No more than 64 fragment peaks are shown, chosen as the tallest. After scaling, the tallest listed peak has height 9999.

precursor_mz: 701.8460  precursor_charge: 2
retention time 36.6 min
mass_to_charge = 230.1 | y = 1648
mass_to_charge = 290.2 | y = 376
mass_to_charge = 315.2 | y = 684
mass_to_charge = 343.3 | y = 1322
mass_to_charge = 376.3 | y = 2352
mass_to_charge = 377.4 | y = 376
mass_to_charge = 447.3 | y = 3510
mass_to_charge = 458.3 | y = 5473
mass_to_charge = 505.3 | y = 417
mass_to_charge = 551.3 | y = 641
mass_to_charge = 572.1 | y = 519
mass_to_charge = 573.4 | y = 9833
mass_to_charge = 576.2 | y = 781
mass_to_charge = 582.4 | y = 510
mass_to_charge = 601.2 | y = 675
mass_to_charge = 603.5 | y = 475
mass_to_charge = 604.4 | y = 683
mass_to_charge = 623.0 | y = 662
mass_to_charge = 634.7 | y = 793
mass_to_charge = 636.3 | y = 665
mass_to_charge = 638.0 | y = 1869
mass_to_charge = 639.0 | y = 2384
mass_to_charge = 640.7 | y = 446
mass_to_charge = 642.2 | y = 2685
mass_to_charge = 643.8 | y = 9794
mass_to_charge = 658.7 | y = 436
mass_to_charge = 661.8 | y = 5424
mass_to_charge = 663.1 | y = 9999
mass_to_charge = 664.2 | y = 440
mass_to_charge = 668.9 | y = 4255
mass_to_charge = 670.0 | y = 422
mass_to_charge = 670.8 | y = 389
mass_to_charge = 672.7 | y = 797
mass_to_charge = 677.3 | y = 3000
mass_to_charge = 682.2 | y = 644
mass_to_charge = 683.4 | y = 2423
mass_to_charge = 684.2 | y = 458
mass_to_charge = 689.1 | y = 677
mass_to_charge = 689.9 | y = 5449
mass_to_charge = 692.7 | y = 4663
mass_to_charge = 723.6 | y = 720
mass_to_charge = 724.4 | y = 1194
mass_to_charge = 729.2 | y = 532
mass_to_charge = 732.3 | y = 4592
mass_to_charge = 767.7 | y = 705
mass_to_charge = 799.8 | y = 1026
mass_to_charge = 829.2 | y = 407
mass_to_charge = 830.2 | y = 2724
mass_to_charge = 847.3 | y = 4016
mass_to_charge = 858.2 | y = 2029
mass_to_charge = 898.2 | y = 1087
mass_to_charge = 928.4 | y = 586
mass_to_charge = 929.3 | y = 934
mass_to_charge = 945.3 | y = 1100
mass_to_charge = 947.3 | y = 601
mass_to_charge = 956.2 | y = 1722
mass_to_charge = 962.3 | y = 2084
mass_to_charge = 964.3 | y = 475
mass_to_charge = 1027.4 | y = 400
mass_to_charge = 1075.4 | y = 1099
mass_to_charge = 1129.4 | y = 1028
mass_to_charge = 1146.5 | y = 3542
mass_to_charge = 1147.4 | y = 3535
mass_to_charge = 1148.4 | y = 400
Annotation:
376.3  y_1
447.3  y_2
576.2  y_3
663.1  y_4
830.2  y_5
945.3  y_6
343.3  b_1
458.3  b_2
573.4  b_3
956.2  b_6
1027.4  b_7
732.3  y_5-98
847.3  y_6-98
962.3  y_7-98
642.2  b_4-98
729.2  b_5-98
858.2  b_6-98
929.3  b_7-98
315.2  a_1
692.7  precursor-18(2+)
377.4  y_1+i
664.2  y_4+i
Interpretation: (tmt)-LDDS(ph)SEAK(tmt)
Estimated probability: 75%
Could also be: (tmt)-LDDSS(ph)EAK(tmt) (prob. 25%)
Source protein: DNA excision repair protein ERCC-6-like (ERCC6L, Q2NKX8); Protein positions: 1114-1121; Precursor neutral mass: 1401.677 Da

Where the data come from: Source organism: Homo sapiens. Recorded for this sample: strain: HEK293T; material: cells; extract: phosphopeptide enrichment (Fe-NTA); fraction: 1. Protease used: trypsin. Spectra were recorded on Orbitrap Fusion Lumos using CID fragmentation. Fragments were measured at unit resolution, so match them within 0.5 m/z.